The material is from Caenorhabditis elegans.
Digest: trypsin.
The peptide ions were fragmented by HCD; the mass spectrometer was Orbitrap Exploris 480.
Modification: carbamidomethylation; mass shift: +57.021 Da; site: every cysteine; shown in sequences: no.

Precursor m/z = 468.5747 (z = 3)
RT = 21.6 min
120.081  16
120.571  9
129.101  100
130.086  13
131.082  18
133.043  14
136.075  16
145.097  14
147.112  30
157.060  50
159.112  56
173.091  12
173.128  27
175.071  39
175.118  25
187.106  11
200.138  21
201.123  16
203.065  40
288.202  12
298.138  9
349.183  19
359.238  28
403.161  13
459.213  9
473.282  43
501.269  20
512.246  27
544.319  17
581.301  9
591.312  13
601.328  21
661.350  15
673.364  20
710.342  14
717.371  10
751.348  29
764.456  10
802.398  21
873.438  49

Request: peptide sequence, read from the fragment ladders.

The precursor at m/z 468.5747 with charge 3+ has a neutral mass of 1402.702 Da.

y ladder, read from the C-terminal end, beginning with water plus a proton (19.018):
y1 175.118: +156.100 = R
y2 288.202: +113.084 = L/I
y3 359.238: +71.036 = A
y4 473.282: +114.044 = N
y5 544.319: +71.037 = A
y6 673.364: +129.045 = E
y7 802.398: +129.034 = E
y8 873.438: +71.040 = A
Remaining mass between the last y ion and MH+: 530.27 = a gap that this step does not resolve

From these steps alone: {530.27}AEEANALR. Each L may be isoleucine.

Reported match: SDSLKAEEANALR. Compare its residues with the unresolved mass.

SDSLK weighs 530.270, for the gap of 530.27.
Peptide mass: 1402.705 Da (calculated).

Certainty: 99%
Peaks accounted for: [(175.118, "y1"), (288.202, "y2"), (359.238, "y3"), (473.282, "y4"), (544.319, "y5"), (673.364, "y6"), (802.398, "y7"), (873.438, "y8"), (501.269, "y9^2+"), (601.328, "y11^2+"), (203.065, "b2"), (175.071, "a2")]